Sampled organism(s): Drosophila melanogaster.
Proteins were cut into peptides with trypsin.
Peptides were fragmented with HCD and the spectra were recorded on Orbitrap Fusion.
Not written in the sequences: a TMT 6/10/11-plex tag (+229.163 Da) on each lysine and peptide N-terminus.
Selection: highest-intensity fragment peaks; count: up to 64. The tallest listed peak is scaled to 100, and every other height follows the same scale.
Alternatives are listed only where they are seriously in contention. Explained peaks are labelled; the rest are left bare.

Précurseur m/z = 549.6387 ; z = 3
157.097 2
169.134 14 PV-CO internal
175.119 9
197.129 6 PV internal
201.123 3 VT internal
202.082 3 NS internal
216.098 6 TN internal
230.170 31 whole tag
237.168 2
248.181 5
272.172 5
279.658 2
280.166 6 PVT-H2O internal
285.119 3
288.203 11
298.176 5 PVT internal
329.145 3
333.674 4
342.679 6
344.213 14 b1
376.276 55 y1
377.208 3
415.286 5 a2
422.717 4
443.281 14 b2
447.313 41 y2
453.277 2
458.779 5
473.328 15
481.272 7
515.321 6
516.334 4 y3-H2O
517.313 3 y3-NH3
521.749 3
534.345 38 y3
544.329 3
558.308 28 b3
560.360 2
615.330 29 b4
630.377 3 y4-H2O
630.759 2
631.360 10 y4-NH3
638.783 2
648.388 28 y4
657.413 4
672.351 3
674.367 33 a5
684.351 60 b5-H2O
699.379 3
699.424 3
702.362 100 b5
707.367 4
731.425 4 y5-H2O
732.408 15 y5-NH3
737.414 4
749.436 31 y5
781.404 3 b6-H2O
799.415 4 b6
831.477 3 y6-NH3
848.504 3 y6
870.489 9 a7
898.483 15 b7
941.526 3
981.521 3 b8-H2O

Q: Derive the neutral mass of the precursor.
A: The expression (m/z − 1.00728) × 3 evaluates to 1645.894 Da.

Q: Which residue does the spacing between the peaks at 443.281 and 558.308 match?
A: Measured gap 115.027 versus residue mass 115.027: a match to aspartate (D).

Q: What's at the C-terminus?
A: K, lysine.

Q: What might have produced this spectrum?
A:
#1 NVDGSPVTNSAK, 90%